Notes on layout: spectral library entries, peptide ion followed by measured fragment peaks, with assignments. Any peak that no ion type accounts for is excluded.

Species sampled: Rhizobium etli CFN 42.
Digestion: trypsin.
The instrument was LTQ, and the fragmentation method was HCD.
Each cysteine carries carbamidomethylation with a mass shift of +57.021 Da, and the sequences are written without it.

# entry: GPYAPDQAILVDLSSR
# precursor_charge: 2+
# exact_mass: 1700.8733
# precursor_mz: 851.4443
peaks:
[127.09, 7] [a2],
[136.08, 12] [Imm-Y],
[155.08, 11] [b2],
[175.12, 9] [y1],
[290.15, 4] [a3],
[300.14, 6] [b3-H2O],
[318.15, 30] [b3],
[341.15, 4] [int PDQ],
[361.19, 16] [a4],
[389.18, 16] [b4],
[412.18, 5] [int APDQ],
[462.27, 10] [y4],
[577.30, 9] [y5],
[657.36, 8] [y12++],
[676.36, 7] [y6],
[692.88, 6] [y13++],
[789.45, 18] [y7],
[902.53, 15] [y8],
[973.57, 11] [y9],
[1101.63, 11] [y10],
[1216.66, 8] [y11],
[1313.71, 100] [y12],
[1384.75, 12] [y13],
[1547.81, 5] [y14]
Match probability: 0.99

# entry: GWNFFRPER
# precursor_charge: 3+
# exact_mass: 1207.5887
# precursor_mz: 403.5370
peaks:
[120.08, 30] [Imm-F],
[158.09, 12] [y1-NH3],
[159.09, 7] [Imm-W],
[175.12, 91] [y1],
[216.11, 35] [a2],
[234.12, 17] [int NF-CO],
[244.11, 15] [b2],
[262.12, 20] [int NF],
[352.70, 8] [y5++],
[401.22, 18] [y3],
[426.23, 17] [y6++],
[474.74, 20] [y7-NH3++],
[483.25, 100] [y7++],
[540.29, 8] [y4-NH3],
[687.36, 13] [y5-NH3]
Match probability: 0.99

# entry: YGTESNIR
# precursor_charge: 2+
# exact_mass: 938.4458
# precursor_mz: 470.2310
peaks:
[136.08, 100] [Imm-Y],
[159.08, 2] [int GT],
[175.12, 9] [y1],
[193.10, 11] [a2],
[203.10, 5] [int TE-CO],
[213.09, 2] [int TE-H2O],
[221.09, 20] [b2],
[231.10, 4] [int TE],
[288.20, 3] [y2],
[304.13, 3] [b3-H2O],
[322.14, 3] [b3],
[351.18, 11] [y6-H2O++],
[379.69, 26] [y7-H2O++],
[385.22, 1] [y3-NH3],
[402.25, 5] [y3],
[433.17, 2] [b4-H2O],
[461.23, 6] [precursor-H2O++],
[472.25, 2] [y4-NH3],
[489.28, 46] [y4],
[600.31, 5] [y5-H2O],
[618.32, 30] [y5],
[701.36, 3] [y6-H2O],
[719.37, 37] [y6],
[758.38, 23] [y7-H2O],
[776.39, 83] [y7]
Match probability: 0.99